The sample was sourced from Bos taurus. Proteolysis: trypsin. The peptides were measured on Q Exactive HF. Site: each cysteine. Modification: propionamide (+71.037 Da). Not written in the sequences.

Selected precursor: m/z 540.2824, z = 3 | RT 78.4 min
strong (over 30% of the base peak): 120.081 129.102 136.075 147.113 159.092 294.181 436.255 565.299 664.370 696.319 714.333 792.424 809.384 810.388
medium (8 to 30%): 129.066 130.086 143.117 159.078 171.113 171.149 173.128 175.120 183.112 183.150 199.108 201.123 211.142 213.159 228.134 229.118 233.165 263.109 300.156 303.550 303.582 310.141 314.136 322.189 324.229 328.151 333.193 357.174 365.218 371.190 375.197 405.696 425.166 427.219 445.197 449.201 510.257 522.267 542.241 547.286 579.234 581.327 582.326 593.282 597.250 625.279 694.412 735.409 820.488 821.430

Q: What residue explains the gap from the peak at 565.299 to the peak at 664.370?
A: Gap of 99.071 observed, consistent with residue mass 99.068 for valine (V).

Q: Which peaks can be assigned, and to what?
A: y1 at 147.113, y2 at 294.181, y3 at 365.218, y3++ at 183.112, y4 at 436.255, y5 at 565.299, y6 at 664.370, y7 at 735.409, y8 at 792.424, b3 at 314.136, b5 at 542.241, b7 at 714.333, y1-H2O at 129.102, y1-NH3 at 130.086, y5-H2O at 547.286, b4-H2O at 425.166, b6-H2O at 625.279, b7-H2O at 696.319, internal GA at 129.066, internal IG-CO at 143.117, internal IG at 171.113, internal VT-CO at 173.128, internal PT at 199.108, internal VT at 201.123, internal GAV at 228.134, internal EV at 229.118, internal AVE at 300.156, internal PTE-H2O at 310.141, internal PTE at 328.151, internal PTEV at 427.219, imm(F) at 120.081

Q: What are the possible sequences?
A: DPTEVTAIGAVEAAFK
Match probability: 0.99
Looks chimeric with: VGVDPLIIPTDYWK (3+, m/z 539.30): y2 at 333.193, b4 at 371.190, b6 at 581.327, b7 at 694.412, y6 at 809.384